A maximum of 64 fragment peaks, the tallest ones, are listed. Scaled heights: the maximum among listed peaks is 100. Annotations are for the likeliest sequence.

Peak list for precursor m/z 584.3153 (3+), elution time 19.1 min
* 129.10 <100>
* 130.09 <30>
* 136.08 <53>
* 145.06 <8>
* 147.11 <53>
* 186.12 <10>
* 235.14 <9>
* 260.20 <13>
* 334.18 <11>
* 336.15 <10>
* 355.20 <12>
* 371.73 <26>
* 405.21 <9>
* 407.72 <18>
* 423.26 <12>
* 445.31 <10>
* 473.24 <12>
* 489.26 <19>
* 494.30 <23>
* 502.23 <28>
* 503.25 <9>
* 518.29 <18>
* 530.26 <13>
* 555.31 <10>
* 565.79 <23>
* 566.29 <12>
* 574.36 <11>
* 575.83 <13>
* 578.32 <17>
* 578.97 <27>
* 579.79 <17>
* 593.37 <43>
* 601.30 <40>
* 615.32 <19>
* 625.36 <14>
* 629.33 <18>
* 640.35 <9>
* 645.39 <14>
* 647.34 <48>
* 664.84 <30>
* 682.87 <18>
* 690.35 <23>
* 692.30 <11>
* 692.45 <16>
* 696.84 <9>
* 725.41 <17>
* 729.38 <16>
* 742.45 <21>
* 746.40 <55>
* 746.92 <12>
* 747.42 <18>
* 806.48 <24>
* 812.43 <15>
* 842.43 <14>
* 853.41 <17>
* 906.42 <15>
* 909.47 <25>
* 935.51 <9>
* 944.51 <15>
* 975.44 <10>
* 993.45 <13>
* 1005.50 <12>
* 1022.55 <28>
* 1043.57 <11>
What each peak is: 147.11: y1, 260.20: y2, 423.26: y3, 494.30: y4, 593.37: y5, 806.48: y7, 935.51: y8, 1022.55: y9, 575.83: y10^2, 625.36: y11^2, 682.87: y12^2, 746.92: y13^2, 555.31: y15^3, 145.06: b2, 502.23: b5, 601.30: b6, 473.24: b9^2, 530.26: b10^2, 579.79: b11^2, 629.33: b12^2, 664.84: b13^2, 129.10: y1-H2O, 130.09: y1-NH3, 578.32: p-H2O^3, 334.18: internal-VAY, 136.08: Imm-Y, 747.42: y13^2+i
Match: SGNKDVKSENVVAYIK
Est. probability: 99%
Alternative assignments: none
Mods: none
Intensity explained: 51%
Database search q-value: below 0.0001
Source protein: Peptidase M28 (Celly_3141, F0RE03)
Organism: Cellulophaga lytica
Order not fixed by the main ion series: none

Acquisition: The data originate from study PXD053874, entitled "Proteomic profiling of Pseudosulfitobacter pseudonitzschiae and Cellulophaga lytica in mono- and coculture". Organisms in this study: Cellulophaga lytica and Pseudosulfitobacter pseudonitzschiae. The sample: material: cells from agar colonies; medium: RMAR agar (1.2% agar). Enzymatic digestion was performed using trypsin. Mass spectrometer: Orbitrap Exploris 480. Fragmentation method: HCD.